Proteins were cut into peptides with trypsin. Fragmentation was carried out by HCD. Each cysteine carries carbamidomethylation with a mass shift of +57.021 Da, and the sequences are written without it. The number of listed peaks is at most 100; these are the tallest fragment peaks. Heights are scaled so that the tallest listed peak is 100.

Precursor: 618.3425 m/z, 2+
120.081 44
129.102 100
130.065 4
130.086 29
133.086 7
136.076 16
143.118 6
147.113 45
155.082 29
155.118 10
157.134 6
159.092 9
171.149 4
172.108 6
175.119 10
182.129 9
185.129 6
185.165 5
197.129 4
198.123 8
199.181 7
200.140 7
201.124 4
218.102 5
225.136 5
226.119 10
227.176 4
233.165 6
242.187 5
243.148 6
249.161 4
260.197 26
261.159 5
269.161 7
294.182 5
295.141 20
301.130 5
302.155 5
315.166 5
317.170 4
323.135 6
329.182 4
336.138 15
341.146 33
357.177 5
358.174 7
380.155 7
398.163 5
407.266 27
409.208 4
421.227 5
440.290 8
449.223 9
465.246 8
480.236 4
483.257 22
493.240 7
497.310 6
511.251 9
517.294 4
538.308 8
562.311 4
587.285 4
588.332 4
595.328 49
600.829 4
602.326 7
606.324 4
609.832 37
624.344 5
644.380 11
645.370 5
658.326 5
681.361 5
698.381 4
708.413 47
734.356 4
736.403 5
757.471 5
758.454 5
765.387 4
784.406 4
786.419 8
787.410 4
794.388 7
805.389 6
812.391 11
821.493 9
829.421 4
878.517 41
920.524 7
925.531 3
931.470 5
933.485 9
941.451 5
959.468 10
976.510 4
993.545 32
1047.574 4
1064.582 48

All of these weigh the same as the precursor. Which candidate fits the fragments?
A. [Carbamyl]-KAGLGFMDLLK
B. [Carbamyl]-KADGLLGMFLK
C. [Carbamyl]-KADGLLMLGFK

B, which is [Carbamyl]-KADGLLGMFLK. b and y ions that find a matching peak: 7 for A, 15 for B and 11 for C.

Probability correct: 99%
Peak assignments:
147.113,y1
260.197,y2
407.266,y3
538.308,y4
595.328,y5
708.413,y6
821.493,y7
878.517,y8
993.545,y9
1064.582,y10
172.108,b1
243.148,b2
358.174,b3
698.381,b7
829.421,b8
129.102,y1-H2O
130.086,y1-NH3
242.187,y2-H2O
225.136,b2-H2O
226.119,b2-NH3
341.146,b3-NH3
398.163,b4-NH3
511.251,b5-NH3
681.361,b7-NH3
812.391,b8-NH3
959.468,b9-NH3
480.236,b9-NH3^2
609.832,precursor-NH3^2
199.181,int(LL-CO)
227.176,int(LL)
233.165,int(FL-CO)
261.159,int(FL)
302.155,int(LGM)
336.138,int(GMF)
357.177,int(ADGL)
449.223,int(LGMF)
120.081,imm(F)